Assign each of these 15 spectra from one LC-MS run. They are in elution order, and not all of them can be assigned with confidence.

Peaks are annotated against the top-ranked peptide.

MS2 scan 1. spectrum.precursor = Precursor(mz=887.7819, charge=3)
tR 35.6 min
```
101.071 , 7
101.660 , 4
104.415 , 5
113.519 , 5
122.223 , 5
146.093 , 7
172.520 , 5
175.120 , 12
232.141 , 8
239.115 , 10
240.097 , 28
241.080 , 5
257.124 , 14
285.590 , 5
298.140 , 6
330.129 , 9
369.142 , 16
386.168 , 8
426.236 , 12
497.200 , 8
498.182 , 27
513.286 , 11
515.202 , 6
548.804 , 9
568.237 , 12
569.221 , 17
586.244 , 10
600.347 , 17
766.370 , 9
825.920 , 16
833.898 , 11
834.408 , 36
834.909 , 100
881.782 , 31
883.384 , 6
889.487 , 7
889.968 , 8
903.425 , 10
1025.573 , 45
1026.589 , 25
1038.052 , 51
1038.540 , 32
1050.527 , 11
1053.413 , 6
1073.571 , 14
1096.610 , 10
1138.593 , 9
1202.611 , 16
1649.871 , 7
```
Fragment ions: a1 (101.071); y1 (175.120); b2-H2O (239.115); b2-NH3 (240.097); b2 (257.124); internal EAP (298.140); internal EEA (330.129); b3-NH3 (369.142); b3 (386.168); internal PAEK (426.236); b4-H2O (497.200); b4-NH3 (498.182); y9++ (513.286); b4 (515.202); y10++ (548.804); b5-H2O (568.237); b5-NH3 (569.221); b5 (586.244); y5 (600.347); parent-NH3+++ (881.782); b8 (883.384); y16++ (889.487); y9 (1025.573); y19++ (1038.052); y20++ (1073.571); y10 (1096.610); y22++ (1202.611); y15 (1649.871)
Leading candidate: QQEEAPAEKPAQQEAPAEKPKAER with an M+1 precursor
Posterior probability: 90%
Mods: none | Chemical formula: C112H182N34O41 | Bond coverage: 10 of 23 | Residues whose order the peaks leave open: P6-E8, P10-E14, P16-K19, P20-E23

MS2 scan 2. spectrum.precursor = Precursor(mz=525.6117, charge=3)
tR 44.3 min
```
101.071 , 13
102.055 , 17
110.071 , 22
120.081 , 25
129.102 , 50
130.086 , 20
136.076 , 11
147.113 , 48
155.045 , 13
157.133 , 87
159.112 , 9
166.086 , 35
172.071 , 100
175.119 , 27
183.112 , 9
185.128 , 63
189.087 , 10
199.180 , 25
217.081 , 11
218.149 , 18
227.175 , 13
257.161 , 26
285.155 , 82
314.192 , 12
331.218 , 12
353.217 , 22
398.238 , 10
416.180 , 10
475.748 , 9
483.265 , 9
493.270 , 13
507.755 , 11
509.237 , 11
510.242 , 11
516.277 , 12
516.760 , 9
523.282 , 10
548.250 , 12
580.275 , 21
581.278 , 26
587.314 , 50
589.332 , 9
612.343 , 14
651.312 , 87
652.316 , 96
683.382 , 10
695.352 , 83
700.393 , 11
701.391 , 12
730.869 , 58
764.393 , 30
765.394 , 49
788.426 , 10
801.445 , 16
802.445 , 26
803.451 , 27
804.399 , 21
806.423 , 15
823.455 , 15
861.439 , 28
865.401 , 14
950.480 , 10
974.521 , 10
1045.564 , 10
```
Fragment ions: imm. Q (101.071); imm. E (102.055); y1-H2O (129.102); y1-NH3 (130.086); y1 (147.113); a2 (157.133); b2 (185.128); y2 (218.149); internal ASEQ (416.180); y10++ (523.282); y11++ (587.314); y13++ (695.352); y14++ (730.869); y8 (861.439); y9 (974.521); y10 (1045.564)
Leading candidate: IASEQAIAEREASAK with an M+1 precursor
Posterior probability: 99%
Mods: none | Chemical formula: C65H112N20O25 | Bond coverage: 8 of 14 | Residues whose order the peaks leave open: S3-E4, A8-S13

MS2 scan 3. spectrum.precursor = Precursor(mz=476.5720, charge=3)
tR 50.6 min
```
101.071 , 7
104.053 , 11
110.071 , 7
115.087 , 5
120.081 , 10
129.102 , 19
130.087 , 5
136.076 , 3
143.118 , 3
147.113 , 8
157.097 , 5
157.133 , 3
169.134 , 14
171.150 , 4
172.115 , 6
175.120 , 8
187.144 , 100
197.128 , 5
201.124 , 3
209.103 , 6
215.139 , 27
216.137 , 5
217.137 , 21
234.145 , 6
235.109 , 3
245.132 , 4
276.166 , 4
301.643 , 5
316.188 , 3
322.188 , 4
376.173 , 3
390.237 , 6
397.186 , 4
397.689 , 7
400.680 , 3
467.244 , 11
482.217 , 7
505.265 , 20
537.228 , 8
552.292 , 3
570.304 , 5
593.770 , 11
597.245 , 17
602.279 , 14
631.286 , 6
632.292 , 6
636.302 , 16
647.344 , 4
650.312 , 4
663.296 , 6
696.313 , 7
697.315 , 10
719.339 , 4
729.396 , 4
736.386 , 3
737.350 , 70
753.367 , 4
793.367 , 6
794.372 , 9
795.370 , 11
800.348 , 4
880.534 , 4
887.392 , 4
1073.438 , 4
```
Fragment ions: imm. H (110.071); imm. F (120.081); y1-H2O (129.102); y1-NH3 (130.087); y1 (147.113); b2 (209.103); y5++ (301.643); b3 (322.188); b5-H2O (552.292); b5 (570.304); y5 (602.279); b12-NH3++ (632.292)
Leading candidate: AHLFTPSAPENDK with an M+1 precursor
Posterior probability: 80%

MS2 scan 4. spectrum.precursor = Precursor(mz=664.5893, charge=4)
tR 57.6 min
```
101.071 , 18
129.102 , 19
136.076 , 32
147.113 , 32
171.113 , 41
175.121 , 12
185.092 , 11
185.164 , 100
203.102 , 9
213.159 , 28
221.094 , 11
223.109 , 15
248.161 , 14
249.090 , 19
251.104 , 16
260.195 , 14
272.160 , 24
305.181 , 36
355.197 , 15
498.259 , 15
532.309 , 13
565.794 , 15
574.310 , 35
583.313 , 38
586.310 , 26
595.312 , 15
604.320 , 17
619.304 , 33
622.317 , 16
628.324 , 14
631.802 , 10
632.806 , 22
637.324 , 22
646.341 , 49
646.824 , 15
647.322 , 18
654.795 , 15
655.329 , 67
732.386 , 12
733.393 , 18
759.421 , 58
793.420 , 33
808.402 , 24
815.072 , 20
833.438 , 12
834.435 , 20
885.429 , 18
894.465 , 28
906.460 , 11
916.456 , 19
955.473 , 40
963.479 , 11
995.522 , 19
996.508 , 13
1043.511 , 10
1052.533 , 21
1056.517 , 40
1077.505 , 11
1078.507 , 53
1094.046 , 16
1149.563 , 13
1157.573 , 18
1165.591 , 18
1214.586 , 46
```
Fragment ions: imm. Q (101.071); y1-H2O (129.102); imm. Y (136.076); y1 (147.113); a2 (185.164); b2 (213.159); y2 (260.195); y22+++ (815.072); b10 (996.508); y18++ (1043.511); y19++ (1094.046); y20-NH3++ (1149.563)
Leading candidate: VIGAQTSTTHANYAEK[+57.0215]HLADTELK
Posterior probability: 15%
Could also be: VIGAQTSTTHANYAEKH[+57.0215]LADTELK 15%; VIGAQTSTTH[+57.0215]ANYAEKHLADTELK 10%

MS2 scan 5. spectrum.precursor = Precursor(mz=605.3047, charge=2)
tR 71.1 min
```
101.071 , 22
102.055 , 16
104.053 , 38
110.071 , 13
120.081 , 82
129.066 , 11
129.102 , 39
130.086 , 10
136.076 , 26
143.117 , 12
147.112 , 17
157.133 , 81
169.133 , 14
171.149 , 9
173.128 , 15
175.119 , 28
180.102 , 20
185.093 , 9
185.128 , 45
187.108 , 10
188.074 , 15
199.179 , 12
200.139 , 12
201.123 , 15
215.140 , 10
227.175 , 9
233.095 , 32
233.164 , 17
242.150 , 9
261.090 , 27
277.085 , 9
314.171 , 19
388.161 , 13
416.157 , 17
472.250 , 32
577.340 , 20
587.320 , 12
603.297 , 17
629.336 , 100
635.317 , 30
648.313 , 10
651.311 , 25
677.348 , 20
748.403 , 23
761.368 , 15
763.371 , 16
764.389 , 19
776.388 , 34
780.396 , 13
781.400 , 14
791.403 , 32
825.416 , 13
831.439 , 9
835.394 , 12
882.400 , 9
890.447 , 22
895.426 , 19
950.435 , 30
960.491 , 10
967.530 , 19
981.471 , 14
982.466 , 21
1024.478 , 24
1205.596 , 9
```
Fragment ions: imm. E (102.055); imm. M (104.053); y1-H2O (129.102); y1-NH3 (130.086); y1 (147.112); a2 (157.133); b2 (185.128); b3 (314.171); y7 (635.317); y8 (748.403); y9-CH4SO (831.439); y10 (1024.478)
Leading candidate: AIEM[+15.9949]LGGVMGSK with an M+1 precursor
Posterior probability: 45%
Could also be: AIEMLGGVM[+15.9949]GSK with an M+1 precursor 35%

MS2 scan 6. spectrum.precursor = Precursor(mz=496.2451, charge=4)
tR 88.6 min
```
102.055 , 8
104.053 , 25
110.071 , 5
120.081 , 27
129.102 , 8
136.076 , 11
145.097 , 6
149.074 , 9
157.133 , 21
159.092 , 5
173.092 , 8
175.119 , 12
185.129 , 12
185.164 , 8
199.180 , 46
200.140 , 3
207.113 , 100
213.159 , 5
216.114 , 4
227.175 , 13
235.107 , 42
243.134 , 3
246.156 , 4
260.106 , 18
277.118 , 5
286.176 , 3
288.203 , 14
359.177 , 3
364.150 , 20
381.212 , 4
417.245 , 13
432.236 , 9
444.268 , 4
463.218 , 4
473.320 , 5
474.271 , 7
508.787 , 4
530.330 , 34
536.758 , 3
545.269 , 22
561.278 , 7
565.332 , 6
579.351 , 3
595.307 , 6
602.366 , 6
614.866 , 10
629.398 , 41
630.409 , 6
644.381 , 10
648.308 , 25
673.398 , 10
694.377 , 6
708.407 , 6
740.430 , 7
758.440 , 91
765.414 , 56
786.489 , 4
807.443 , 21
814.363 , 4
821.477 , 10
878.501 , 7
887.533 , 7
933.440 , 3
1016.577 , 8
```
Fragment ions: imm. E (102.055); imm. F (120.081); imm. W (159.092); y1 (175.119); y2 (246.156); y3 (432.236); b9-NH3++ (536.758); b9++ (545.269); y4 (561.278); y5 (648.308)
Leading candidate: KFDAIDRENPFSEWAR with an M+1 precursor
Posterior probability: 90%
Mods: none | Chemical formula: C89H129N25O27 | Bond coverage: 6 of 15 | Residues whose order the peaks leave open: K1-N9, P10-F11

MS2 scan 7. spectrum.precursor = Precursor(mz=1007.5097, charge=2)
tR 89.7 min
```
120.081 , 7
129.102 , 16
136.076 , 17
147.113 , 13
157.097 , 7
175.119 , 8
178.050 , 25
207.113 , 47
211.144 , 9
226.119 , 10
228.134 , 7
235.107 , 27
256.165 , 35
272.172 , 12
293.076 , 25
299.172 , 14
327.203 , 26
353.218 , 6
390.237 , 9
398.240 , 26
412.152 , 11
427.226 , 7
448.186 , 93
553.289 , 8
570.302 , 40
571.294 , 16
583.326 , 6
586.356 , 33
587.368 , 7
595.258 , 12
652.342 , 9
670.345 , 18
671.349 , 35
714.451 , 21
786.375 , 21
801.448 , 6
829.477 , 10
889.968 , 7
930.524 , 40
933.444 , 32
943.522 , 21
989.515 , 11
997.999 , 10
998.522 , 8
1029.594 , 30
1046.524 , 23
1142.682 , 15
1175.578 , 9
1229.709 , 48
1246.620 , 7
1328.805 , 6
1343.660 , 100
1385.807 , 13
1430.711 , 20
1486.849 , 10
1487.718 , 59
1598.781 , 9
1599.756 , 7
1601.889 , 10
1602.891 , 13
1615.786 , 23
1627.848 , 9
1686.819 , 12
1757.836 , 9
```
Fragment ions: imm. F (120.081); a2 (129.102); b2 (157.097); y1 (175.119); b3 (256.165); y2 (272.172); b4 (327.203); b5 (398.240); y5 (570.302); b7 (583.326); b8-H2O (652.342); b8 (670.345); y6 (671.349); y7 (786.375); y8 (933.444); parent-H2O++ (997.999); y9 (1046.524); y10 (1175.578); y11 (1246.620); y12 (1343.660); y13 (1430.711); y14 (1487.718); y15 (1615.786); y16 (1686.819); y17 (1757.836)
Leading candidate: GVVAAQGSPAEIFDTPSNPR with an M+1 precursor
Posterior probability: 99%
Mods: none | Chemical formula: C87H137N25O30 | Bond coverage: 16 of 19 | Residues whose order the peaks leave open: G1-V2, P16-N18

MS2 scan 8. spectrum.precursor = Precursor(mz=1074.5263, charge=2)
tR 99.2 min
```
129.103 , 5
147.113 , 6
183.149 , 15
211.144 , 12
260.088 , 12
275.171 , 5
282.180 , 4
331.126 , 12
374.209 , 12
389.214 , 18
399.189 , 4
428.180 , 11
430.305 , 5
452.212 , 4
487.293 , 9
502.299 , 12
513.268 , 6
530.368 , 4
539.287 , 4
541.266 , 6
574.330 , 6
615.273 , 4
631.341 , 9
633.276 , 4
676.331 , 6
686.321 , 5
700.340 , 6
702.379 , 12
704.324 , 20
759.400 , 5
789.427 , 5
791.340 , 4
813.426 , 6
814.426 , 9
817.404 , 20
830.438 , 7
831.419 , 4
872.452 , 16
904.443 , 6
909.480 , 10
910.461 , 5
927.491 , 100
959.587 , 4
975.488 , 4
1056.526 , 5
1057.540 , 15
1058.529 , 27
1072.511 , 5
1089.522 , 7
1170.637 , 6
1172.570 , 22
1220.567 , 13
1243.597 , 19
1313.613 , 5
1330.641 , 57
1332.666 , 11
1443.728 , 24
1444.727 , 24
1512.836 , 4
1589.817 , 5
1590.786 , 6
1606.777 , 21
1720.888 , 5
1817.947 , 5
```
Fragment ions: y1-H2O (129.103); y1 (147.113); internal PI-CO (183.149); internal PI (211.144); b3 (260.088); y2 (275.171); internal API (282.180); b4 (331.126); internal PIY (374.209); y3 (389.214); b5 (428.180); internal PIYL (487.293); y4 (502.299); a6 (513.268); internal PGAAEI (539.287); b6 (541.266); y5 (631.341); a7 (676.331); b7-H2O (686.321); y6 (702.379); b7 (704.324); b8 (817.404); y8 (830.438); b9 (904.443); y9-H2O (909.480); y9-NH3 (910.461); y9 (927.491); b10 (975.488); y10 (1058.529); b11-NH3 (1072.511); b11 (1089.522); y11 (1172.570); b12 (1220.567); y12 (1243.597); y13-NH3 (1313.613); y13 (1330.641); y14 (1443.728); y14 M+1 (1444.727); y15 (1606.777)
Leading candidate: SGDAPIYLSANMPGAAEINQK with an M+1 precursor
Posterior probability: 99%
Mods: none | Chemical formula: C92H147N25O32S | Bond coverage: 17 of 20 | Residues whose order the peaks leave open: S1-D3, G14-A15

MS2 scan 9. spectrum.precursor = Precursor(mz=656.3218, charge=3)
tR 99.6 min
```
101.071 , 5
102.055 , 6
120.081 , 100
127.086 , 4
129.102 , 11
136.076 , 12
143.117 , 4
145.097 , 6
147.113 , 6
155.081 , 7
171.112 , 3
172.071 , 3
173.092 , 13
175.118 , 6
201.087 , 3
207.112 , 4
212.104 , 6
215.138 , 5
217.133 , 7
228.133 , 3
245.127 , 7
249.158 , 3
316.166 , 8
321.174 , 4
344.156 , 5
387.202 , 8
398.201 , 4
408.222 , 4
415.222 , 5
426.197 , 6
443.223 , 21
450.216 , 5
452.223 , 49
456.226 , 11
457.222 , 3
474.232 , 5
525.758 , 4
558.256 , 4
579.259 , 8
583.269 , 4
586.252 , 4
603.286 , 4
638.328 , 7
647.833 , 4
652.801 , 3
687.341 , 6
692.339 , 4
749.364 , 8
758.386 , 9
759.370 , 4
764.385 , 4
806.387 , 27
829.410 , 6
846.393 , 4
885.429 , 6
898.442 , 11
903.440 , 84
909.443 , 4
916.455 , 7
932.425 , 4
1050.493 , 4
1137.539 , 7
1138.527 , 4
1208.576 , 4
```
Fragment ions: imm. E (102.055); imm. F (120.081); y1-H2O (129.102); internal GI-CO (143.117); a2 (145.097); y1 (147.113); b2-H2O (155.081); internal GI (171.112); internal GN (172.071); b2 (173.092); b3-H2O (212.104); internal PF-CO (217.133); internal GGI (228.133); internal PF (245.127); internal PFA (316.166); y3 (321.174); b4 (344.156); internal PFAA (387.202); b5-NH3 (426.197); b5 (443.223); y4 (450.216); y9++ (452.223); internal PFAAS (474.232); y10++ (525.758); y5 (579.259); internal PGGIEE (583.269); b7 (687.341); y6 (692.339); y7 (749.364); b8 (758.386); y8 (806.387); b9 (829.410); y9-H2O (885.429); b10-H2O (898.442); y9 (903.440); b10 (916.455); y10 (1050.493); y11 (1137.539); y12 (1208.576)
Leading candidate: ATGNVPFAASFPGGIEESSK with an M+1 precursor
Posterior probability: 99%
Mods: none | Chemical formula: C87H132N22O30 | Bond coverage: 15 of 19 | Protein match: Arylesterase (RL2244, Q1MH31) | Taxon: Rhizobium johnstonii | Residues whose order the peaks leave open: A1-T2, G3-N4, P6-F7

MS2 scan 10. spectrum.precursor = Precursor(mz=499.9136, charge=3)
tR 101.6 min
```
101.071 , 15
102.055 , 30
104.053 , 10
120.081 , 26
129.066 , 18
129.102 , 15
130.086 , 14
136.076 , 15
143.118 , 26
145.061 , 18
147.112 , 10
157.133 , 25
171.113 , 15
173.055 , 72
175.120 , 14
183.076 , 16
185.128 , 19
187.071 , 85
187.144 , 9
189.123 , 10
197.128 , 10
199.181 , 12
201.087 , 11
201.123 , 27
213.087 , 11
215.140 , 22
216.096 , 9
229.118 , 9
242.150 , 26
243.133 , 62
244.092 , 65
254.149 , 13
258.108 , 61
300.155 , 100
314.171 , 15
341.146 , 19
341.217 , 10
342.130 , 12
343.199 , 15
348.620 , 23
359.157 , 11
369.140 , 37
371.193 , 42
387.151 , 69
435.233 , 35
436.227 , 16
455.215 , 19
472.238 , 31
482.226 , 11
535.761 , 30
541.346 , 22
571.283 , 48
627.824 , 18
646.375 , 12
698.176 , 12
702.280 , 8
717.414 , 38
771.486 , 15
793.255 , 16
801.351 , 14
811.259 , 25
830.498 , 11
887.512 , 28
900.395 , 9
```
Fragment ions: imm. Q (101.071); imm. Y (136.076); a2 (145.061); b2 (173.055); y1 (175.120); a3 (216.096); internal GAI (242.150); b3 (244.092); internal AGLV (341.217); y3 (435.233); y9++ (535.761); y10++ (571.283); y11++ (627.824); y5 (702.280); y6 (801.351)
Leading candidate: DGAIAGLVVQDPYR with an aluminium ion in place of three protons (+23.958 Da) (unlocalised)
Posterior probability: 90%

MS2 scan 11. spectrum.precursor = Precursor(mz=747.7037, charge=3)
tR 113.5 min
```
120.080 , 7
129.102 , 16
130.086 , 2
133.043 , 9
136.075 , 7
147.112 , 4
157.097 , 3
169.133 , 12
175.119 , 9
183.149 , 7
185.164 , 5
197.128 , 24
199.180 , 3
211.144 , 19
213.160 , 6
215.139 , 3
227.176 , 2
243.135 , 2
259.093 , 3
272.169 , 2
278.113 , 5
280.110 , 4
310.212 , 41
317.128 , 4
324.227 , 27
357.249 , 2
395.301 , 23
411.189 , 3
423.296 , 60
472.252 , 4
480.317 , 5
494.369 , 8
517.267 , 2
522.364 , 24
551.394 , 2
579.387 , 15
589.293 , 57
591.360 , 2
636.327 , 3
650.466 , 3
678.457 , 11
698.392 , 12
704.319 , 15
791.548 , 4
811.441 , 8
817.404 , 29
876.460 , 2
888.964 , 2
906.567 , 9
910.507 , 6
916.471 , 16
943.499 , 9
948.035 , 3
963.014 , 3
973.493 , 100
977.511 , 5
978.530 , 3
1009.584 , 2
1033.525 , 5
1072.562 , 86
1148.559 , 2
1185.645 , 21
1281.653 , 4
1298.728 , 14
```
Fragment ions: imm. F (120.080); a2 (129.102); y1-NH3 (130.086); imm. C(cam) (133.043); y1 (147.112); b2 (157.097); b3 (317.128); y17++ (888.964); y9 (977.511)
Leading candidate: GVC[+57.0215]FDTGGLDIKPAASM[+15.9949]LLMK with an M+1 precursor
Posterior probability: 25%
Could also be: GVC[+57.0215]FDTGGLDIKPAASMLLM[+15.9949]K with an M+1 precursor 5%

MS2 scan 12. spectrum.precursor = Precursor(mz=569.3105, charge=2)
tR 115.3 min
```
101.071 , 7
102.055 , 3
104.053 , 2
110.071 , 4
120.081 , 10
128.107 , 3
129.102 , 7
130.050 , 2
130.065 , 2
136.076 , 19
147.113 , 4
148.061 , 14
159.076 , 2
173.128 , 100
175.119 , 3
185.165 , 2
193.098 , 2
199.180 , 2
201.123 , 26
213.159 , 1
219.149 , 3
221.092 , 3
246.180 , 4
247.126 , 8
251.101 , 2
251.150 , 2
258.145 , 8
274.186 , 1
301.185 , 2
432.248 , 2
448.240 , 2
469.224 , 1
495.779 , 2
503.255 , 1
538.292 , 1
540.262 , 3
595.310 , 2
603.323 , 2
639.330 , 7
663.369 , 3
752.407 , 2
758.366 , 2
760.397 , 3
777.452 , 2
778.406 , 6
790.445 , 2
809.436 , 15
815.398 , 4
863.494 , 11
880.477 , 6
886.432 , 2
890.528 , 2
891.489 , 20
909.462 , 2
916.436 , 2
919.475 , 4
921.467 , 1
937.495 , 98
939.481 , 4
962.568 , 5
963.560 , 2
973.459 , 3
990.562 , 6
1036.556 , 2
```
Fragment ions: none
Leading candidate: no reliable match

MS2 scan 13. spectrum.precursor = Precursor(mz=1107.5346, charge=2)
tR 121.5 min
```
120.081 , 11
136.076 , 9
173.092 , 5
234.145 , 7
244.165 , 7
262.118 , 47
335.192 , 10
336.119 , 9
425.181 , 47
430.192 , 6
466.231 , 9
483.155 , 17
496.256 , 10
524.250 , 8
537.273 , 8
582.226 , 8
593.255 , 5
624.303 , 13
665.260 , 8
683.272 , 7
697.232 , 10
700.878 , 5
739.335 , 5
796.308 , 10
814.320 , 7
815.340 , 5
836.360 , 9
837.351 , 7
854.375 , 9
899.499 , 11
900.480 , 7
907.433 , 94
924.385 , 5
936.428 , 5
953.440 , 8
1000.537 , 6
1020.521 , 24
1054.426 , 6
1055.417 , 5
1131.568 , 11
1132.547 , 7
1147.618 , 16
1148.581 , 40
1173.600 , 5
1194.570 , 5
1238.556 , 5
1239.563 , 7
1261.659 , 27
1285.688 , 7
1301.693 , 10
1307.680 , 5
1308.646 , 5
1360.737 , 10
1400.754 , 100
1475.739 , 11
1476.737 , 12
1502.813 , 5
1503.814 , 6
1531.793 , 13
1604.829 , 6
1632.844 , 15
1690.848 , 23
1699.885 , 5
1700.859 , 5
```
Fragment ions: imm. F (120.081); imm. Y (136.076); b3 (336.119); b4 (483.155); b5 (582.226); b6-H2O (665.260); b6 (683.272); y14++ (700.878); b7-H2O (796.308); b7 (814.320); y9 (899.499); y10 (1000.537); y11 (1147.618); y13-H2O (1285.688); y14 (1400.754); y15 (1531.793); y16 (1632.844)
Leading candidate: DYGM[+15.9949]VTMPGVFTPTEALAAAR
Posterior probability: 90%
Mods: oxidation on M4 | Chemical formula: C97H152N24O31S2 | Precursor mass error: +2.2 ppm | Bond coverage: 8 of 20 | Residues whose order the peaks leave open: D1-G3, P8-V10, P13-R21

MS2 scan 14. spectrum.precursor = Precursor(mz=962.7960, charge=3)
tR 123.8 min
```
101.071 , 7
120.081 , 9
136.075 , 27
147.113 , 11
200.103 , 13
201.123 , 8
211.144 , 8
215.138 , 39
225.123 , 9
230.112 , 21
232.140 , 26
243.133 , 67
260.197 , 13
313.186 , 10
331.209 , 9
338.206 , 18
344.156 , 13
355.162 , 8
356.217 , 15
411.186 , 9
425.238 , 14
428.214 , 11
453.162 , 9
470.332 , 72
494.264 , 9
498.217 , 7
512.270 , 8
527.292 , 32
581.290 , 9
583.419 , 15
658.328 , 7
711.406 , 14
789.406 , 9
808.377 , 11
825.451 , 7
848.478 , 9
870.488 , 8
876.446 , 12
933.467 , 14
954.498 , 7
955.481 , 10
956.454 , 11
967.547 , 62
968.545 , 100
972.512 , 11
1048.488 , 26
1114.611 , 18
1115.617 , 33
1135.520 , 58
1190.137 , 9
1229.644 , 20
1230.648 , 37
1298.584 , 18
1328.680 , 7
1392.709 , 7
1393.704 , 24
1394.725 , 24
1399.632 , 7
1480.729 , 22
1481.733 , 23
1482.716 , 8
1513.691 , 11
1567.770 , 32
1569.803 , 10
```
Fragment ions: a1 (101.071); imm. F (120.081); imm. Y (136.075); b2 (200.103); y2 (232.140); b3 (313.186); y3 (331.209); b4-NH3 (411.186); b4 (428.214); b6-NH3 (581.290); b7 (711.406); y7 (789.406); b8 (825.451); y8 (876.446); y9 (933.467); b9-H2O (954.498); b9-NH3 (955.481); parent-H2O+++ (956.454); b9 (972.512); y10 (1048.488); y11 (1135.520); y12 (1298.584); y13 (1399.632); y14 (1513.691); b15-H2O (1569.803)
Leading candidate: QAIDLGINFLDTANTYSN[+0.9840]GSSEEIVGR with an M+1 precursor
Posterior probability: 90%
Mods: deamidation on N18 | Chemical formula: C123H193N33O47 | Bond coverage: 16 of 26 | Residues whose order the peaks leave open: Q1-A2, L5-I7, L10-A13, S21-I24, G26-R27

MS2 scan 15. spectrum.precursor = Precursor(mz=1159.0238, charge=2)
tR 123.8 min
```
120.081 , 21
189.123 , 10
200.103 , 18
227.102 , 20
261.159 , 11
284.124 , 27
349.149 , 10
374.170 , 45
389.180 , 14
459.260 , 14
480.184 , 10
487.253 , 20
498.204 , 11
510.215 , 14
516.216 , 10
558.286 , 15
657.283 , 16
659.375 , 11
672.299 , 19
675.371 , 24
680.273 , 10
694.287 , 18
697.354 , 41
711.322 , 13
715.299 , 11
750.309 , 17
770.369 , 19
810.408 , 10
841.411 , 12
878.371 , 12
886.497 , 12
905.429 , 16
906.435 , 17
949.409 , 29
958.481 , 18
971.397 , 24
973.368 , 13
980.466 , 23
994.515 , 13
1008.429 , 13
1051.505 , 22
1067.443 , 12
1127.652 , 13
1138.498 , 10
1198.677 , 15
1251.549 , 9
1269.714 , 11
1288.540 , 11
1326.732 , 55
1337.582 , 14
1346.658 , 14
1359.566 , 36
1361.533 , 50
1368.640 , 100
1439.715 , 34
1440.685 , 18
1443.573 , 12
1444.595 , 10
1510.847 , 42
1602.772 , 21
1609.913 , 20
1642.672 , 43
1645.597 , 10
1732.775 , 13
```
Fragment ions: imm. F (120.081); y2 (189.123); b2 (200.103); internal PEF (374.170); internal YAPG (389.180); internal PEFI (487.253); y6 (675.371); b8 (878.371); b9 (949.409); y9 (980.466); y10 (1051.505); b13 (1337.582); y13 (1368.640); b16 (1642.672)
Leading candidate: AQGPTMEYAPGYAPADPEFIAV and a sodium ion in place of a proton (+21.982 Da), position not fixed by the fragments
Posterior probability: 40%

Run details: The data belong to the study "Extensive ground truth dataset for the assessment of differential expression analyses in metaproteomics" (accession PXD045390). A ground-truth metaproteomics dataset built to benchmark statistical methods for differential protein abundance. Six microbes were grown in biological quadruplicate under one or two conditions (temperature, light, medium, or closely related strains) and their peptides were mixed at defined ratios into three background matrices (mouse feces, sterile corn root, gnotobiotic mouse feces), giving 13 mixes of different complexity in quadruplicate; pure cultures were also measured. For digestion, trypsin was used. Spectra were recorded on Orbitrap Exploris 480 using HCD fragmentation.